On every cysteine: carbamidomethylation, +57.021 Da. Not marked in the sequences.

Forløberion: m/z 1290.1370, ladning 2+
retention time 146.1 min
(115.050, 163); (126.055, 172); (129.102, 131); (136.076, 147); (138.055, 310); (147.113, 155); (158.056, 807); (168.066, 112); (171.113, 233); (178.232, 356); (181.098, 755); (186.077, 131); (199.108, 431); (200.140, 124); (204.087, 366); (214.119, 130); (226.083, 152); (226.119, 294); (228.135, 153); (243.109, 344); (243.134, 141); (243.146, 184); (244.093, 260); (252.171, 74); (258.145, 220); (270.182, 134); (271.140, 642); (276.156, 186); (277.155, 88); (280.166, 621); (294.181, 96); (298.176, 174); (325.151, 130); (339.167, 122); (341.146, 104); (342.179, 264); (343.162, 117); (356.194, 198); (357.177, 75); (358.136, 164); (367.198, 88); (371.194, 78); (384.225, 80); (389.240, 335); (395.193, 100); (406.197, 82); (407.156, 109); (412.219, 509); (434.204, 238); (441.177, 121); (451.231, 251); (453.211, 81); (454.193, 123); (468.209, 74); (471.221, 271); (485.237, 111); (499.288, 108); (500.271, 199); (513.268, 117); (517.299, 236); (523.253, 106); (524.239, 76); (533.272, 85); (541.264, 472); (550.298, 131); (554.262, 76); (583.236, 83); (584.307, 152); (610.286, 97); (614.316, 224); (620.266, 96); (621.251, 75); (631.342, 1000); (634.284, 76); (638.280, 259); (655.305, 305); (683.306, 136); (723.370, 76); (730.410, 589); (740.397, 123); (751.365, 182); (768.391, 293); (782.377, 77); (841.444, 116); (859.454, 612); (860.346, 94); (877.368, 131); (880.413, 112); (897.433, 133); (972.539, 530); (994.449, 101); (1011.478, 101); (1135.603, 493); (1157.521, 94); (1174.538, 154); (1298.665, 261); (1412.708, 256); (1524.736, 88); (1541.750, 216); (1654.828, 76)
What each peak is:
147.113,y1 +K
276.156,y2 +E
389.240,y3 +L
517.299,y4 +Q
631.342,y5 +N
730.410,y6 +V
859.454,y7 +E
972.539,y8 +L
1135.603,y9 +Y
1298.665,y10 +Y
1412.708,y11 +N
1541.750,y12 +E
1654.828,y13 +L
158.056,b1 +[+43.0058]-N
271.140,b2 +I
129.102,y1-H2O
258.145,y2-H2O
499.288,y4-H2O
500.271,y4-NH3
614.316,y5-NH3
841.444,y7-H2O
1524.736,y12-NH3
451.231,b4-H2O
550.298,b5-H2O
243.146,a2
280.166,internal PTV-H2O
298.176,internal PTV
325.151,internal VNE-H2O
339.167,internal ENL-H2O
342.179,internal VNQ
343.162,internal VNE
356.194,internal NQL
357.177,internal ENL
358.136,internal NEN
371.194,internal QLE
406.197,internal YLE
407.156,internal ENY
412.219,internal PTVN
441.177,internal NYY
471.221,internal NENL
485.237,internal NQLE
541.264,internal PTVNE
554.262,internal NYYL
655.305,internal PTVNEN
136.076,immonium Y
Peptide call: [+43.0058]-NIPTVNENLENYYLEVNQLEK
P(correct): 90%
Mods: carbamylation on the N-terminus | Formula: C113H175N29O40 | Error: +1.7 ppm | Matched intensity: 58% | Bonds covered: 15 of 20 | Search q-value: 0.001 | Protein match: Lumican (LUM, P51884) | Position in protein: 268-288 | Protein's organism: Homo sapiens

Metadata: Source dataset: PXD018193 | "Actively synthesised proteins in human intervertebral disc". Source species: Homo sapiens. The study examines newly synthesised proteins in human intervertebral disc tissue to compare young (scoliosis surgery) and aged degenerated discs. Nucleus pulposus and annulus fibrosus explants were cultured ex vivo with heavy arginine and lysine so that only newly made proteins carry the label. The sample: material: nucleus pulposus; clinical group: adolescent idiopathic scoliosis (young, non-degenerated); treatment: ex vivo explant culture with heavy arginine and lysine in hypoxia (1% oxygen); time: 7 days; medium: arginine- and lysine-free alpha-MEM with 10% dialysed FBS, Arg6 and Lys4. The digesting enzyme was trypsin. Spectra were recorded on Orbitrap Fusion Lumos using HCD fragmentation.